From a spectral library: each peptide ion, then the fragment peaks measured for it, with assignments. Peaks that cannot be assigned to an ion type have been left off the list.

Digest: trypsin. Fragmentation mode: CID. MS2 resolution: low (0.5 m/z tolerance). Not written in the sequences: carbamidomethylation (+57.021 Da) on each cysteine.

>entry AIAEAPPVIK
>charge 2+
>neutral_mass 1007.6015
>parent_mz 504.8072
m/z	Abund	assignment
185.1	22.6	b2
385.2	15.3	b4
412.8	43.3	y8++
456.2	32.9	b5 or y4
469.3	73.3	y9++
495.4	100.0	precursor-H2O++
553.3	52.8	y5
554.3	18.6	y5 isotope
624.4	27.3	y6
753.4	19.4	y7
824.5	79.7	y8
825.5	23.9	y8 isotope
END
ID confidence: 99%